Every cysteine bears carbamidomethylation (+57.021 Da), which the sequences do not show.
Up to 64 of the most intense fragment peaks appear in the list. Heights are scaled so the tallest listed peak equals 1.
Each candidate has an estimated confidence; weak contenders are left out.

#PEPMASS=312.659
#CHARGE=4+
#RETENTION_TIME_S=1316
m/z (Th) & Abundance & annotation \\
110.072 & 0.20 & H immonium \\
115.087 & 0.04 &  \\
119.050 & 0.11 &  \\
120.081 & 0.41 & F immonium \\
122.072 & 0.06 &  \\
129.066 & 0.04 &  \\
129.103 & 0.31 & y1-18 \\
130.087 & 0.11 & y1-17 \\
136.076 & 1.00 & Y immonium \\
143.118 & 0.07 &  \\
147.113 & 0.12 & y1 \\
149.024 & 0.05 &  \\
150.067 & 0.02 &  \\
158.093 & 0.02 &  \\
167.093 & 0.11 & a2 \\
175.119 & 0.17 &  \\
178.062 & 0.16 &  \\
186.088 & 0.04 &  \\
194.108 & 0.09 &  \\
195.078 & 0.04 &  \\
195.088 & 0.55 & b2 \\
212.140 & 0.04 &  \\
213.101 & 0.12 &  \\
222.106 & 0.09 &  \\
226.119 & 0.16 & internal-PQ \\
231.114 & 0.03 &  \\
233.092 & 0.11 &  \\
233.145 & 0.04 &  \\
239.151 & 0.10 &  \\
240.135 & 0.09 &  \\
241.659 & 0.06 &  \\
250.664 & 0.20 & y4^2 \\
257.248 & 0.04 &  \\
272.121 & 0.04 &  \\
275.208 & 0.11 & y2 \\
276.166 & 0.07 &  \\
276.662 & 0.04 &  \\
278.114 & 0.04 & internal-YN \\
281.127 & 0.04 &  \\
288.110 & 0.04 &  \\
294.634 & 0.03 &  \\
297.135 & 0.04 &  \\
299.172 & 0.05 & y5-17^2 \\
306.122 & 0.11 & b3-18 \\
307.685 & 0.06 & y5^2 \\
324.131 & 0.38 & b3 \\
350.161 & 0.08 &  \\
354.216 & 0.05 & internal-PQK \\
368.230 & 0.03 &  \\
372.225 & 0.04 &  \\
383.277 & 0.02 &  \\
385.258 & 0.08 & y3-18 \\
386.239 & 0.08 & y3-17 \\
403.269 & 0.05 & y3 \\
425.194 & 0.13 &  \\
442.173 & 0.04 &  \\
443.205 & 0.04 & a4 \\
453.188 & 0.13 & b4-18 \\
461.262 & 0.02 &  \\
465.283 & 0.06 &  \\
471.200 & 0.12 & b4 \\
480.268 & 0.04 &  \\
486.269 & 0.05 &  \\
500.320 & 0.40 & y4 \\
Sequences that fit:
#1 GHEFYNPQKK (prob. 99%)
Modifications: none
Chemical formula: C57H82N16O16
Monoisotopic mass: 1246.6095 Da
Protein match: mRNA export factor RAE1 (RAE1, P78406)

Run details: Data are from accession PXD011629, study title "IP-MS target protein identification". Antibody cross-linked to CNBr-activated Sepharose 4B, pull-down from membrane or nuclear extracts; target band excised from Coomassie-stained SDS-PAGE, in-gel digested; LC-MS/MS on Q Exactive or LTQ Orbitrap Velos. Proteins were subjected to digestion with trypsin. The peptide ions were fragmented by HCD.